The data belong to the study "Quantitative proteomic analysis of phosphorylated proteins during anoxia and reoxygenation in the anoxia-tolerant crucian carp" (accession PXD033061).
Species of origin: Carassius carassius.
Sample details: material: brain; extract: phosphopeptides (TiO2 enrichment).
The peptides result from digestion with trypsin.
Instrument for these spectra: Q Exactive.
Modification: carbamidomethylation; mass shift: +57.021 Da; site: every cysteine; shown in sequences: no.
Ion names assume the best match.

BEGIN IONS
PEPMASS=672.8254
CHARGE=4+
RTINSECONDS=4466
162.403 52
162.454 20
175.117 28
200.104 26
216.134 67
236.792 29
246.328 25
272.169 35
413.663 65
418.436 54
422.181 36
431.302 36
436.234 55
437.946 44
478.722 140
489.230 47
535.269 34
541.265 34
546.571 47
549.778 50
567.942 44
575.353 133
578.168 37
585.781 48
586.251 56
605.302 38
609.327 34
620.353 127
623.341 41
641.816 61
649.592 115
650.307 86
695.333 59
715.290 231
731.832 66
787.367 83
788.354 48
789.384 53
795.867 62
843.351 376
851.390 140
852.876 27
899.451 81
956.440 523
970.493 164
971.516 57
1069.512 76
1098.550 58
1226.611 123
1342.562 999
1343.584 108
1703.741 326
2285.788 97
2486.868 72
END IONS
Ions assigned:
y1 +R 175.117
y5 586.251
y6 +E 715.290
y7 +Q 843.351
y7++ 422.181
y8 +L 956.440
y8++ 478.722
y9 +I 1069.512
y9++ 535.269
y10++ +T 585.781
y11++ +E 650.307
y12++ +Y 731.832
y13++ +Q 795.867
b7 899.451
b8 +A 970.493
b9 +Q 1098.550
b9++ 549.778
b10 +Q 1226.611
b11++ +Y 695.333
y7-NH3++ 413.663
y13-NH3++ 787.367
y14-NH3++ 851.390
b9-NH3++ 541.265
b10-NH3++ 605.302
internal-AQ 200.104
ID: RKDQEELAQQYETILQECGHGR, probability 0.99
Elemental formula: C111H178N36O40S
Explained intensity: 48%
Bond coverage: 12 of 21
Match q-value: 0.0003
Residues whose order the peaks leave open: R1-L7, C18-G21